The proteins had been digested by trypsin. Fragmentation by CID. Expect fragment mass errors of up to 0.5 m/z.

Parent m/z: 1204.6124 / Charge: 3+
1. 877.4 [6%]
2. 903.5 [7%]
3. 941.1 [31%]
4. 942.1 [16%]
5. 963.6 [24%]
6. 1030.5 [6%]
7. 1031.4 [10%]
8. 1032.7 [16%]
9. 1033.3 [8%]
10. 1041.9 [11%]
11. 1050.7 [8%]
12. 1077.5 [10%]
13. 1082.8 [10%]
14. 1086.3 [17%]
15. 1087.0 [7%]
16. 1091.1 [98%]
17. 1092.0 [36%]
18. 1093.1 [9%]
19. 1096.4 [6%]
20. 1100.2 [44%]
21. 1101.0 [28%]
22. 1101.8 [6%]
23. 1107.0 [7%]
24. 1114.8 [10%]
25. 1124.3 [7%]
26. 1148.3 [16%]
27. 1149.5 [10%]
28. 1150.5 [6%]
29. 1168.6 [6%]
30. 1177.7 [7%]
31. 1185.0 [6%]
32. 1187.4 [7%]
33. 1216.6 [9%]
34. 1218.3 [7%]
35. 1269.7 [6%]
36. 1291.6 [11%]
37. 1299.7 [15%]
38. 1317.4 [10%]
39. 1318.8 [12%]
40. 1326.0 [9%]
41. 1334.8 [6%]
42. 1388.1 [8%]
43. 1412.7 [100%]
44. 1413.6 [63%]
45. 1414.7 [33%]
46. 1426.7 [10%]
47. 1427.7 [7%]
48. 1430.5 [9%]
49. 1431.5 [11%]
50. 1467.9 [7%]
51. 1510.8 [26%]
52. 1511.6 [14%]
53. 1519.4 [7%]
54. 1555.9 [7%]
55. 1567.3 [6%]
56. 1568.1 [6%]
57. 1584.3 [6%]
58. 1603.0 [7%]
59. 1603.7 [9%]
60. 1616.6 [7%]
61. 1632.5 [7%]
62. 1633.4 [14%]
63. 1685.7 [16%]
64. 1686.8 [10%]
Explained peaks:
  1030.5 y11
  1216.6 y12 +W
  1685.7 y17
  1091.1 y22²⁺
  1318.8 y26²⁺
  1510.8 y29²⁺ +SC[Carbamidomethyl]H
  1567.3 y30²⁺ +L
  1218.3 b11
  1317.4 b12 +V
  1430.5 b13 +L
  1616.6 b15 +GE
  877.4 b16²⁺ +H
  963.6 b18²⁺ +GD
  1050.7 b20²⁺ +SS
  1100.2 b21²⁺ +V
  1148.3 b22²⁺ +P
  1334.8 b25²⁺ +VWS
  1412.7 y14 or b27²⁺
  1686.8 y17 M+1
Sequence: LGVHALSC[Carbamidomethyl]HGWVLGEHGDSSVPVWSGVNVAGVSLK isolated at M+1
ID confidence: 90%
Calculated mass: 3609.8151 Da; Measured neutral mass: 3610.815 Da (M+1 peak); Stretches of unproven order: L1-A5, S7-H9, G10-W11, G14-E15, G17-D18, G26-K35